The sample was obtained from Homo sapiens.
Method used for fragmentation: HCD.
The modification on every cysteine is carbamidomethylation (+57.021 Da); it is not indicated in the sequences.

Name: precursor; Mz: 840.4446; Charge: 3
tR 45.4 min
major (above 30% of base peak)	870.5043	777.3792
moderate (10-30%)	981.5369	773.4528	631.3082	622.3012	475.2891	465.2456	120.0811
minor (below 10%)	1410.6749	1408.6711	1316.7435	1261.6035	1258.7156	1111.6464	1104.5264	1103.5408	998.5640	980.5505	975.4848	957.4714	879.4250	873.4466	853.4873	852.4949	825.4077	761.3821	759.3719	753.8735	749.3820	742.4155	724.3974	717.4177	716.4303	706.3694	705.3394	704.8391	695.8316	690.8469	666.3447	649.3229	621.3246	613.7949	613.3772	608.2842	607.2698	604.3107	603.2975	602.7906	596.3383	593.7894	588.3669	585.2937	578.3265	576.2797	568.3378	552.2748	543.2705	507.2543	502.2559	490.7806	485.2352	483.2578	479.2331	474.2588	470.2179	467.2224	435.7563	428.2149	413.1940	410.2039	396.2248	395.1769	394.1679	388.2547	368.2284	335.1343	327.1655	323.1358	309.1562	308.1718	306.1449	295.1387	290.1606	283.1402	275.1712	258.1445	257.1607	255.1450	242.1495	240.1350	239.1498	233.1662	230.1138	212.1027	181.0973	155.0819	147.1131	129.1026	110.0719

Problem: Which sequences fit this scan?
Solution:
#1 AVHGHFQPTQTGFLQPGGALSLQK (confidence 99%)

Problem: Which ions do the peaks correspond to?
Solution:
  110.07 imm H
  120.08 imm F
  129.10 y1-H2O
  147.11 y1
  155.08 int(PG)
  212.10 int(PGG)
  230.11 int(TQ)
  242.15 int(LQ)
  257.16 y2-H2O
  258.14 y2-NH3
  275.17 y2
  283.14 int(QPG)
  290.16 b3-H2O
  306.14 int(TGF)
  308.17 b3
  309.16 int(QPT-H2O)
  327.17 int(QPT)
  388.25 y3
  396.22 int(LQPG)
  413.19 int(HFQ)
  428.21 int(PTQT)
  435.76 y9 2+
  470.22 int(GHFQ)
  474.26 a5
  475.29 y4
  479.23 b9-H2O 2+
  483.26 int(PGGALS)
  485.24 int(PTQTG)
  490.78 y10-H2O 2+
  502.26 b5
  543.27 b10-H2O 2+
  552.27 b10 2+
  588.37 y5
  593.79 b11-H2O 2+
  602.79 b11 2+
  603.30 b11 2+ 13C
  621.32 a6
  622.30 b12-H2O 2+
  631.31 b12 2+
  649.32 b6
  695.83 b13-H2O 2+
  704.84 b13 2+
  705.34 b13 2+ 13C
  716.43 y7
  749.38 a7
  759.37 b7-H2O
  761.38 b14 2+
  773.45 y8
  777.38 b7
  825.41 b15 2+
  852.49 y9-H2O
  853.49 y9-NH3
  870.50 y9
  957.47 b9-H2O
  975.48 b9
  980.55 y10-H2O
  981.54 y10-NH3
  998.56 y10
  1103.54 b10
  1111.65 y11
  1258.72 y12
  1261.60 b12
  1408.67 b13

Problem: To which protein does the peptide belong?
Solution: G protein pathway suppressor 2 (GPS2, Q13227), residues 231 to 254.